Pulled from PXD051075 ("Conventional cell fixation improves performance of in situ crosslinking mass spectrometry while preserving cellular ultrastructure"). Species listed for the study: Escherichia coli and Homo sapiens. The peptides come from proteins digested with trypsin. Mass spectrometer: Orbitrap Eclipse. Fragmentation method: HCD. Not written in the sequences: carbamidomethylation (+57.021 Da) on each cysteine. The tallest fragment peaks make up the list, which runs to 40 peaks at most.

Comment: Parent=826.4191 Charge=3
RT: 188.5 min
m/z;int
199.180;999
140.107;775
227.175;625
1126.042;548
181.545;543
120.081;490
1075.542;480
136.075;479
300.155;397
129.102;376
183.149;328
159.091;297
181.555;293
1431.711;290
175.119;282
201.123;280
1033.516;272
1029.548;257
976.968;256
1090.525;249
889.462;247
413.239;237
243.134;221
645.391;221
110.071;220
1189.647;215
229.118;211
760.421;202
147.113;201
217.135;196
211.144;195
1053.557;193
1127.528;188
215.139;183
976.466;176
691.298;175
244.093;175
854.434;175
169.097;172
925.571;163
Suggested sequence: ILADLEDYLNELWEDK(prop)EGKK
How sure: 0.45
Also possible: ILADLEDYLNELWEDKEGK(prop)K [0.40]
The fragments leave the site open.
Assignments, assuming the first: 129.10 = y1-H2O+, 136.08 = immonium Y, 147.11 = y1+, 159.09 = immonium W, 199.18 = a2+, 201.12 = int DL-CO, 215.14 = int LE-CO, 227.18 = b2+, 229.12 = int DL, 243.13 = int LE, 244.09 = int NE, 300.16 = int DK(prop), 413.24 = b4+, 645.39 = y5+, 760.42 = y6+, 854.43 = y13++, 889.46 = y7+, 976.47 = y15++, 976.97 = y15++ isotope, 1075.54 = y8+, 1090.53 = y17++, 1126.04 = y18++, 1431.71 = y11+